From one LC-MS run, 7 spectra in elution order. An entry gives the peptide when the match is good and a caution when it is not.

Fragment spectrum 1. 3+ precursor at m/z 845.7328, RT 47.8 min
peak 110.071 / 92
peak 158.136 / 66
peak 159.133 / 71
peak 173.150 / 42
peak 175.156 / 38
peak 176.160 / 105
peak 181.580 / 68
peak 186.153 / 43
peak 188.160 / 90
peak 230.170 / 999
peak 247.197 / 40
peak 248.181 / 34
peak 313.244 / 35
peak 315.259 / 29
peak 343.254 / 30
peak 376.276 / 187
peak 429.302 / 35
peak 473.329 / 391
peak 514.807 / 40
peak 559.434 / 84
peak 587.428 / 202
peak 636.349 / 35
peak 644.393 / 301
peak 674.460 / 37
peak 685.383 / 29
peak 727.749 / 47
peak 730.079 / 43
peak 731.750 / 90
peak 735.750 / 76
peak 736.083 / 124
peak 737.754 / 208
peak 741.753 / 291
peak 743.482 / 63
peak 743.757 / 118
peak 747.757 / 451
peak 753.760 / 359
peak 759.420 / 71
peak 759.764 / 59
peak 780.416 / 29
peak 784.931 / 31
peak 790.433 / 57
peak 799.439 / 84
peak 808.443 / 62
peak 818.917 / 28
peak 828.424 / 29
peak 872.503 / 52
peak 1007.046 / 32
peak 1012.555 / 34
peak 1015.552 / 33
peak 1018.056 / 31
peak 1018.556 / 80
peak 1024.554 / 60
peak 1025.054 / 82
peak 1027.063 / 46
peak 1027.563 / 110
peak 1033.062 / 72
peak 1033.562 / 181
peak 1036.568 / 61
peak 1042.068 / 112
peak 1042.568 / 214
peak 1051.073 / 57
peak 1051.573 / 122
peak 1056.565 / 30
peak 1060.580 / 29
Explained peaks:
mz,ion
230.170,tag ion
376.276,y1
473.329,y2
514.807,y7²⁺
559.434,a1
587.428,b1
636.349,y10-H3PO4²⁺
644.393,y4
674.460,b2
743.482,b3-H3PO4
759.420,y5
872.503,y6
ID: [TMT6plex]-K[TMT6plex]SS[Phospho]TGS[Phospho]SSS[Phospho]RLDGNPK[TMT6plex]
Probability: 0.15
Also possible: [TMT6plex]-K[TMT6plex]SS[Phospho]TGS[Phospho]SS[Phospho]SRLDGNPK[TMT6plex] (confidence 0.15); [TMT6plex]-K[TMT6plex]SS[Phospho]TGS[Phospho]S[Phospho]SSRLDGNPK[TMT6plex] (confidence 0.10); [TMT6plex]-K[TMT6plex]SS[Phospho]T[Phospho]GSSSS[Phospho]RLDGNPK[TMT6plex] (confidence 0.10); anything else (confidence 0.50)
The doubt is over which residue is modified.

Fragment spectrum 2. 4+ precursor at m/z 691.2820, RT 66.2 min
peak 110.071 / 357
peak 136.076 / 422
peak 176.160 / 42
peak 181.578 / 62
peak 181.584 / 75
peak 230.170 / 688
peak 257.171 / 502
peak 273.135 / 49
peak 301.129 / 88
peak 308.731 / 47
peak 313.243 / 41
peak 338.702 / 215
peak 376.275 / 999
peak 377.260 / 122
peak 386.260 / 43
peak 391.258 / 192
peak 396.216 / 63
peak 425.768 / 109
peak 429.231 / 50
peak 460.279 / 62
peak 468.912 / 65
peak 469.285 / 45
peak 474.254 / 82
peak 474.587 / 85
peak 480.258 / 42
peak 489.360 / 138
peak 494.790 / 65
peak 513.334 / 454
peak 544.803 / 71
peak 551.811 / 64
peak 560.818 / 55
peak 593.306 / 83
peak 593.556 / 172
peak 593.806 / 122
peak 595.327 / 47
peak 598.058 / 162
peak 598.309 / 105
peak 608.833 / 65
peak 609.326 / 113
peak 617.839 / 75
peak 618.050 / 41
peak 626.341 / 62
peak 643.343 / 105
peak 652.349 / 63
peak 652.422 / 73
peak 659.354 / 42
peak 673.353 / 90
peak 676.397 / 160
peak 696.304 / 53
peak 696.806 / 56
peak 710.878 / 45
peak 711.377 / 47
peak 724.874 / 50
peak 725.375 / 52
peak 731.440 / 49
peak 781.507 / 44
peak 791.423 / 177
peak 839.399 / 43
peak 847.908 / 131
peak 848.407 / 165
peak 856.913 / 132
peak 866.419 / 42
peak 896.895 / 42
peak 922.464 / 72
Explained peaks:
mz,ion
110.071,Imm-H
136.076,Imm-Y
230.170,tag ion
257.171,y2²⁺
273.135,internal-YH-CO
301.129,internal-YH
338.702,y3²⁺
376.275,y1
391.258,b3²⁺
396.216,y4²⁺
425.768,b4-H3PO4²⁺
469.285,b5-H3PO4²⁺
513.334,y2
676.397,y3
781.507,b3
791.423,y4
922.464,y5
ID: [TMT6plex]-GK[TMT6plex]HS[Phospho]SS[Phospho]NNS[Phospho]Y[Phospho]MDYHK[TMT6plex]
Probability: 0.50
Also possible: [TMT6plex]-GK[TMT6plex]HS[Phospho]S[Phospho]S[Phospho]NNS[Phospho]YMDYHK[TMT6plex] (confidence 0.20); [TMT6plex]-GK[TMT6plex]HS[Phospho]S[Phospho]S[Phospho]NNSY[Phospho]MDYHK[TMT6plex] (confidence 0.10); [TMT6plex]-GK[TMT6plex]HSS[Phospho]S[Phospho]NNS[Phospho]Y[Phospho]MDYHK[TMT6plex] (confidence 0.10)
The doubt is over which residue is modified.

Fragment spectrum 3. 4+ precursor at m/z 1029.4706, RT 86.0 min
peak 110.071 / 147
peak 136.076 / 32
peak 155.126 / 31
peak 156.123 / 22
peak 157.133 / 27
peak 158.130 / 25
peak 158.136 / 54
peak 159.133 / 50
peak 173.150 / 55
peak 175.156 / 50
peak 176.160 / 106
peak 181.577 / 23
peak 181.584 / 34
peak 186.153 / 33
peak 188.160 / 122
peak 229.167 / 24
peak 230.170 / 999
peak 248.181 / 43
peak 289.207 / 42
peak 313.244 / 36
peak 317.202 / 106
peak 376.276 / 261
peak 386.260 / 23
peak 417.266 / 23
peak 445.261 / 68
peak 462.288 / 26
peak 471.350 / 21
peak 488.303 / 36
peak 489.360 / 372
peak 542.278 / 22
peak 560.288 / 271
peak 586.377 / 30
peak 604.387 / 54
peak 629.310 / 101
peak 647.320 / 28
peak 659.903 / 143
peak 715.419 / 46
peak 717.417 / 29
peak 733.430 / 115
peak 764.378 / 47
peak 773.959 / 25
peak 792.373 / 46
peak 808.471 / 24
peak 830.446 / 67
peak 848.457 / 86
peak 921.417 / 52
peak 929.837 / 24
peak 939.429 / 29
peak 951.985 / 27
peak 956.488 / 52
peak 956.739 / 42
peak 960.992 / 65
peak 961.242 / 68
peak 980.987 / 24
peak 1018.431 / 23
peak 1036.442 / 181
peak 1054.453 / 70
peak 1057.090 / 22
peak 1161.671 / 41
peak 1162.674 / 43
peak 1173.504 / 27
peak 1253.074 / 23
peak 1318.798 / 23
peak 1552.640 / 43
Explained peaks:
mz,ion
110.071,Imm-H
136.076,Imm-Y
230.170,tag ion
289.207,a1
317.202,b1
376.276,y1
417.266,a2
445.261,b2
471.350,y2-H2O
489.360,y2
542.278,b3-H2O
560.288,b3
586.377,y3-H2O
604.387,y3
629.310,b4-H2O
647.320,b4
659.903,y7²⁺
715.419,y4-H2O
717.417,y8²⁺
733.430,y4
773.959,y9²⁺
792.373,b5-H2O
808.471,y10-H3PO4²⁺
830.446,y5-H2O
848.457,y5
921.417,b6-H2O
939.429,b6
1036.442,b7-NH3
1173.504,b8-NH3
1318.798,y7
ID: [TMT6plex]-SQDSYENHT[Phospho]YDK[TMT6plex]S[Phospho]NNS[Phospho]IDLK[TMT6plex]DEDIK[TMT6plex]
Probability: 0.35
Also possible: [TMT6plex]-SQDSYENHTY[Phospho]DK[TMT6plex]S[Phospho]NNS[Phospho]IDLK[TMT6plex]DEDIK[TMT6plex] (confidence 0.25); [TMT6plex]-SQDSYENHT[Phospho]Y[Phospho]DK[TMT6plex]SNNS[Phospho]IDLK[TMT6plex]DEDIK[TMT6plex] (confidence 0.25); [TMT6plex]-SQDSYENHT[Phospho]Y[Phospho]DK[TMT6plex]S[Phospho]NNSIDLK[TMT6plex]DEDIK[TMT6plex] (confidence 0.05); anything else (confidence 0.10)
The doubt is over which residue is modified.

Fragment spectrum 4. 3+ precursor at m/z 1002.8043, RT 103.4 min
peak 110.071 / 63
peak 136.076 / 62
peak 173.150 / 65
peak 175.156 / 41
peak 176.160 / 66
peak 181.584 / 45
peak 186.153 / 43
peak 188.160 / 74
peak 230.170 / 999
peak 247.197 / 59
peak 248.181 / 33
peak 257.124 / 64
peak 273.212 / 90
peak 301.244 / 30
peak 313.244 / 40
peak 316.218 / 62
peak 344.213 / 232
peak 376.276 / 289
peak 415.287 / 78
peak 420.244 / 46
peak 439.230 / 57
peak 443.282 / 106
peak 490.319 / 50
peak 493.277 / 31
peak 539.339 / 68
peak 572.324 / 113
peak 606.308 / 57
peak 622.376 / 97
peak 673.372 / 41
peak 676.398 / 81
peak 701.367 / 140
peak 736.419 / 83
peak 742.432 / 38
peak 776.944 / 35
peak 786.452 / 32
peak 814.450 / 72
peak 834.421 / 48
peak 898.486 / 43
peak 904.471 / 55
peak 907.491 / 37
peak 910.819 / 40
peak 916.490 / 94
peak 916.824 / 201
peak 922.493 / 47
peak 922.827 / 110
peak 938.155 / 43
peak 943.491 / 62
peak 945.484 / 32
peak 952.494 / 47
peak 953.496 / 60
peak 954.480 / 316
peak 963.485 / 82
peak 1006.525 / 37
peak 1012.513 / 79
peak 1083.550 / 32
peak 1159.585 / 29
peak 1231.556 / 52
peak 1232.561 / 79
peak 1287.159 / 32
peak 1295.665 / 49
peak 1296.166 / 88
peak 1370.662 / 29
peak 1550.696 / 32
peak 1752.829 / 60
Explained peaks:
mz,ion
136.076,Imm-Y
230.170,tag ion
316.218,a1
344.213,b1
376.276,y1
415.287,a2
443.282,b2
539.339,y2
572.324,b3
622.376,y3-CH4SO
673.372,a4
701.367,b4
736.419,y4-CH4SO
786.452,a5
814.450,b5
943.491,b6
1012.513,b7-H3PO4
ID: [TMT6plex]-NVEELES[Phospho]LK[TMT6plex]S[Phospho]AGDTNNM[Oxidation]YK[TMT6plex] as its M+1 isotope
Probability: 0.30
Also possible: [TMT6plex]-NVEELES[Phospho]LK[TMT6plex]SAGDT[Phospho]NNM[Oxidation]YK[TMT6plex] as its M+1 isotope (confidence 0.30); [TMT6plex]-NVEELESLK[TMT6plex]S[Phospho]AGDT[Phospho]NNM[Oxidation]YK[TMT6plex] as its M+1 isotope (confidence 0.10); [TMT6plex]-NVEELES[Phospho]LK[TMT6plex]SAGDTN[Deamidated]NM[Oxidation]Y[Phospho]K[TMT6plex] (confidence 0.05); anything else (confidence 0.25)

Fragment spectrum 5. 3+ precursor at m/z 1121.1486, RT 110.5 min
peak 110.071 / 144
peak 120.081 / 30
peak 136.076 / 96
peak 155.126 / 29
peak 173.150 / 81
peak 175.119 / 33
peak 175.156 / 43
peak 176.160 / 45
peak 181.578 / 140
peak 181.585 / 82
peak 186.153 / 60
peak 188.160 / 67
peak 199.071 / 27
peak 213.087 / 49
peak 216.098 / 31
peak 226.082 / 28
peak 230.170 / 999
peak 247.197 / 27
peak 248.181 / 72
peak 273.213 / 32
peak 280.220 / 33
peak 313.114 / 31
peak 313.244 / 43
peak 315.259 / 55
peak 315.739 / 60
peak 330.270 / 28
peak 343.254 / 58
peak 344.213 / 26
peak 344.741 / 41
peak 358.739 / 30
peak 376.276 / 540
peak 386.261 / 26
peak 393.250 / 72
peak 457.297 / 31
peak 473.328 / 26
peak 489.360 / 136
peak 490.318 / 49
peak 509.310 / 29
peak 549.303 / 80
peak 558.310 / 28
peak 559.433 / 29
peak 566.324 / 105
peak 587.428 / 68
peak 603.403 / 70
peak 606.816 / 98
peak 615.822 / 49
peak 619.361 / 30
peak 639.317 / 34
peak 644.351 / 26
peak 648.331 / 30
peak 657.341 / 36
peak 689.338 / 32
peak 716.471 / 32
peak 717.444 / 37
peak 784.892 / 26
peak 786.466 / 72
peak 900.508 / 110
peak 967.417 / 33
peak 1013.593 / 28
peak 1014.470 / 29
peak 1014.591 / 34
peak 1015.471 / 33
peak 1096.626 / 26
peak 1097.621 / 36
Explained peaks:
mz,ion
230.170,tag ion
358.739,b2²⁺
376.276,y1
393.250,b3-H3PO4²⁺
489.360,y2
559.433,a1
587.428,b1
603.403,y3
689.338,b8-H3PO4²⁺
716.471,b2
717.444,y4
786.466,y5-H3PO4
900.508,y6-H3PO4
1013.593,y7-H3PO4
1014.591,y7-H3PO4+i
ID: [TMT6plex]-K[TMT6plex]ES[Phospho]M[Oxidation]NDDTANS[Phospho]EIT[Phospho]LNS[Phospho]NNIK[TMT6plex]
Probability: 0.65
Also possible: [TMT6plex]-K[TMT6plex]ESM[Oxidation]NDDT[Phospho]ANS[Phospho]EIT[Phospho]LNS[Phospho]NNIK[TMT6plex] (confidence 0.15); [TMT6plex]-K[TMT6plex]ES[Phospho]M[Oxidation]NDDT[Phospho]ANS[Phospho]EITLNS[Phospho]NNIK[TMT6plex] (confidence 0.05); [TMT6plex]-K[TMT6plex]ES[Phospho]M[Oxidation]NDDT[Phospho]ANSEIT[Phospho]LNS[Phospho]NNIK[TMT6plex] (confidence 0.05)
The doubt is over which residue is modified.

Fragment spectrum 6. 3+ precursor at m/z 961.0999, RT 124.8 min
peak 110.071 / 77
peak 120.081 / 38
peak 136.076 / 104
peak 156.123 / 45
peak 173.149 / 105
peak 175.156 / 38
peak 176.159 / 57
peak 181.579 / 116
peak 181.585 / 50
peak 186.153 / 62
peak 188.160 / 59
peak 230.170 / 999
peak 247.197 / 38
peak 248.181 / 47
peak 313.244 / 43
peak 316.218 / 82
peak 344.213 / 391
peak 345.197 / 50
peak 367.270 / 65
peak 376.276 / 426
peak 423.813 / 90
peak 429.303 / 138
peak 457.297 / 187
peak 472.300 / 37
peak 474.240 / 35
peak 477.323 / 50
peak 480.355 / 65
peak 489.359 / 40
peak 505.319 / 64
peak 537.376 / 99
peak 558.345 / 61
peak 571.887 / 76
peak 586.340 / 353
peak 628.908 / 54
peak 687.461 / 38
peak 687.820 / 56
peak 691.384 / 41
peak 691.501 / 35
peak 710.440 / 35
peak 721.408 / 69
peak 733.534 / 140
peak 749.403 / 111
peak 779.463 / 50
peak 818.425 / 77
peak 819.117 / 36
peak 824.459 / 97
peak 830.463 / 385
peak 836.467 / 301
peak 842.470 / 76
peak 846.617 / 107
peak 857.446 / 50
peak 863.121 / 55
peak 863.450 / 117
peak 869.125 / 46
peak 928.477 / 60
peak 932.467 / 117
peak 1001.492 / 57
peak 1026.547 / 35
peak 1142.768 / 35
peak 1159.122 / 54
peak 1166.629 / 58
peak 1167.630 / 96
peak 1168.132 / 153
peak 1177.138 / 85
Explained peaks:
mz,ion
136.076,Imm-Y
230.170,tag ion
316.218,a1
344.213,b1
367.270,y2²⁺
376.276,y1
423.813,y3²⁺
429.303,a2
457.297,b2
480.355,y4²⁺
537.376,y5²⁺
558.345,a3
571.887,y6-H3PO4²⁺
586.340,b3
628.908,y7-H3PO4²⁺
710.440,y8-H3PO4²⁺
721.408,a4
733.534,y2
749.403,b4
818.425,b5-H3PO4
846.617,y3
932.467,b6-H3PO4
1142.768,y6-H3PO4
ID: [TMT6plex]-NIEYS[Phospho]NS[Phospho]S[Phospho]YNS[Phospho]NIIK[TMT6plex]K[TMT6plex]
Probability: 0.90
Order not fixed by the main ion series: S5-S11

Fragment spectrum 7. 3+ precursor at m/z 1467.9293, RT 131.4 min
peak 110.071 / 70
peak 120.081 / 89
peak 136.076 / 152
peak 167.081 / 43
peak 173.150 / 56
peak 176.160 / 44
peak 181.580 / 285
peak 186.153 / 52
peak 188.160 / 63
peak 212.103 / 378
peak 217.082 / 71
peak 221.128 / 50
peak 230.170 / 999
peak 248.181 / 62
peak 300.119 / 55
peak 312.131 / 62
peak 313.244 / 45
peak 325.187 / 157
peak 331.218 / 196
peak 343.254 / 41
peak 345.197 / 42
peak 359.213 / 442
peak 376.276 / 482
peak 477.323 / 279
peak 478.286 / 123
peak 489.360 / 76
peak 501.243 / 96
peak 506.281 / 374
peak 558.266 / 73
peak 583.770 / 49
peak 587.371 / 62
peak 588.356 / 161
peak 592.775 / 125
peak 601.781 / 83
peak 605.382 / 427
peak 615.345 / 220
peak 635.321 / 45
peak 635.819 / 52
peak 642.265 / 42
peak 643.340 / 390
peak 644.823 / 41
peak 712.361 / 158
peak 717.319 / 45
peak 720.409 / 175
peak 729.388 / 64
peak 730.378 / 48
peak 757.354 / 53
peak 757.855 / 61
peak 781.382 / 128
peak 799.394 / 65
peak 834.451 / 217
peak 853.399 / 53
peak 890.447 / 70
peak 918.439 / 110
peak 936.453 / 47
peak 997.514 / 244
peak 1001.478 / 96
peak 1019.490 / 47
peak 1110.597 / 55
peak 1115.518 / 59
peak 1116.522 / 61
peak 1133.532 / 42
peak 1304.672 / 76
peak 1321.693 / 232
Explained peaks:
mz,ion
110.071,Imm-H
120.081,Imm-F
136.076,Imm-Y
212.103,internal-PN
217.082,internal-DT
230.170,tag ion
325.187,internal-PNI
331.218,a1
359.213,b1
376.276,y1
477.323,y2
478.286,a2
506.281,b2
587.371,y3-H2O
588.356,y3-NH3
605.382,y3
615.345,a3
643.340,b3
712.361,b4-H2O
717.319,internal-PNIYND
720.409,y4
730.378,b4
799.394,b5-H3PO4
834.451,y5
936.453,b6-H3PO4
997.514,y6
1110.597,y7
1304.672,y9-NH3
1321.693,y9
ID: [TMT6plex]-EFHSS[Phospho]HT[Phospho]NS[Phospho]ITNGYT[Phospho]DTFNNTYPNIYNDQTK[TMT6plex]
Probability: 0.05
Also possible: [TMT6plex]-EFHSS[Phospho]HT[Phospho]NS[Phospho]IT[Phospho]NGYTDTFNNTYPNIYNDQTK[TMT6plex] (confidence 0.05); [TMT6plex]-EFHSS[Phospho]HT[Phospho]NS[Phospho]ITNGYTDT[Phospho]FNNTYPNIYNDQTK[TMT6plex] (confidence 0.05); [TMT6plex]-EFHSS[Phospho]HT[Phospho]NS[Phospho]ITNGY[Phospho]TDTFNNTYPNIYNDQTK[TMT6plex] (confidence 0.05); anything else (confidence 0.80)
The doubt is over which residue is modified.

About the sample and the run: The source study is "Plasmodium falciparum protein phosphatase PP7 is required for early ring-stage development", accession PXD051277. Biological source: Plasmodium falciparum 3D7. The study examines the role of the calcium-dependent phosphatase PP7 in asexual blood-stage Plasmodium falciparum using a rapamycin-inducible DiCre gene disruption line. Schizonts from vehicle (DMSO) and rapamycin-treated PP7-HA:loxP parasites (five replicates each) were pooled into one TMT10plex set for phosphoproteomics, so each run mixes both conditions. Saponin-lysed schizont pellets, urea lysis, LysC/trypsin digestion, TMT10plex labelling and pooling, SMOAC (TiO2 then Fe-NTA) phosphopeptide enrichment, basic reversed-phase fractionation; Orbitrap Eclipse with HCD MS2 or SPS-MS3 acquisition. The sample was digested using trypsin. Instrument and fragmentation method: Orbitrap Eclipse, HCD.